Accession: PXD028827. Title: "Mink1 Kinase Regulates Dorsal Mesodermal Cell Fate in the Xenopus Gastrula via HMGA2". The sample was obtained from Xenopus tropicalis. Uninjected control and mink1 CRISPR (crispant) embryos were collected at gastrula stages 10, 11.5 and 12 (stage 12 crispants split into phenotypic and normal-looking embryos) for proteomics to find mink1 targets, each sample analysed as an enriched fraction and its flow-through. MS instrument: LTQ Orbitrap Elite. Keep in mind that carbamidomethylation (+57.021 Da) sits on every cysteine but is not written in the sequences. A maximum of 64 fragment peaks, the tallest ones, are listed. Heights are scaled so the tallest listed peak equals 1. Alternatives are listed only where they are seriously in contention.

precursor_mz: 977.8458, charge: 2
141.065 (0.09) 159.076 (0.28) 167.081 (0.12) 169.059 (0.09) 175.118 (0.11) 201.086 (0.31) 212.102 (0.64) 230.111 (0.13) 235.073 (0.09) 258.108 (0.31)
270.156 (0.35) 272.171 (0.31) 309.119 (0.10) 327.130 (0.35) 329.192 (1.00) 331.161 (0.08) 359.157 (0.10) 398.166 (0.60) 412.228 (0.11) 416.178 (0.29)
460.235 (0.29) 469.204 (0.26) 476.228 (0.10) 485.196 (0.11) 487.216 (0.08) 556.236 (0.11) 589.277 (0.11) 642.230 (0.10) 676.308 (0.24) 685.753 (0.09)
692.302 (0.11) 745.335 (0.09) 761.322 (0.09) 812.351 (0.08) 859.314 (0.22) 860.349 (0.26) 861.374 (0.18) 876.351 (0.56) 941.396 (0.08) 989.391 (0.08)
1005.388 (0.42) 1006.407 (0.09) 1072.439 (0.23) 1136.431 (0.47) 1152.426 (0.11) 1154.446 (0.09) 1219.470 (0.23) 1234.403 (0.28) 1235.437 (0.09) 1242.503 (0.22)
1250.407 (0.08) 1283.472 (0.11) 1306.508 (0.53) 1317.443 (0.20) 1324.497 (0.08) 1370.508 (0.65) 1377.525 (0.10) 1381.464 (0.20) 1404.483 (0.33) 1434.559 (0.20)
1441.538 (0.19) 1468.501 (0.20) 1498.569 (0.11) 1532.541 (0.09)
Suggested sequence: ASAEGASM(+15.99)MEDS(+79.97)SEM(+15.99)GPR, probability 60%; or ASAEGASMM(+15.99)EDS(+79.97)SEM(+15.99)GPR, probability 25%; or ASAEGASM(+15.99)M(+15.99)EDS(+79.97)SEMGPR, probability 10%
Neutral mass: 1953.677 Da
Identified fragments (top candidate): 141.07 b2-18, 159.08 b2, 175.12 y1, 201.09 internal-AE, 212.10 b3-18, 230.11 b3, 235.07 internal-SM(+15.99), 258.11 internal-AEG, 272.17 y2, 329.19 y3, 331.16 a4, 359.16 b4, 398.17 b5-18, 412.23 y4-64, 416.18 b5, 469.20 b6-18, 476.23 y4, 487.22 b6, 556.24 b7-18, 642.23 y11-98(2+), 685.75 y12-98(2+), 692.30 y6, 761.32 y7-98, 859.31 y7, 876.35 y8-98, 1005.39 y9-98, 1006.41 y9-98 iso1, 1136.43 y10-98, 1234.40 y10, 1283.47 y11-98, 1317.44 y11-64, 1370.51 y12-98, 1381.46 y11, 1404.48 y12-64, 1441.54 y13-98, 1468.50 y12, 1498.57 y14-98, 1532.54 y14-64